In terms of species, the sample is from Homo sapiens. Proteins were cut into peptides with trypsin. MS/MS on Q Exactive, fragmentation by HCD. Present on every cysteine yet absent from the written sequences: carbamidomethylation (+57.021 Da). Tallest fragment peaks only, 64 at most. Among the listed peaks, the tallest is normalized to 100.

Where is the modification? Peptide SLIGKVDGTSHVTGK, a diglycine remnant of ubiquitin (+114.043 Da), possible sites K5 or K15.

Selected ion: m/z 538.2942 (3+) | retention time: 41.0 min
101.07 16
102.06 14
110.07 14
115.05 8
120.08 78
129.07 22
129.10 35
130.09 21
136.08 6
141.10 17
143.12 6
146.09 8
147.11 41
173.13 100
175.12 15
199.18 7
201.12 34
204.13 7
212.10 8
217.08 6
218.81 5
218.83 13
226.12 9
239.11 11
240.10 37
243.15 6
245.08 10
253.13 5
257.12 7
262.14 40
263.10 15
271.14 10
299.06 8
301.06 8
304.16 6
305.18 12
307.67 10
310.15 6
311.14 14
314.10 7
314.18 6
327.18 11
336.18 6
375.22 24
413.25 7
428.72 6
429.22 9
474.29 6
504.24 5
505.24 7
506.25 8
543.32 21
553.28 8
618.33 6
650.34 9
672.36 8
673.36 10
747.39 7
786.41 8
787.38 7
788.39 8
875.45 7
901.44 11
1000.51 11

Placement on K5 fits y1+ at 147.11, y3+ at 305.18 and y10+ at 1000.51; placement on K15 does not. K5 bears the modification, and the peptide is SLIGK[GG]VDGTSHVTGK.

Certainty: 99%
Ions assigned: 147.11 y1+, 204.13 y2+, 305.18 y3+, 786.41 y8+, 901.44 y9+, 1000.51 y10+, 650.34 y12++, 201.12 b2+, 129.10 y1-H2O+, 130.09 y1-NH3+, 173.13 a2+, 413.25 int IGK[GG], 110.07 imm H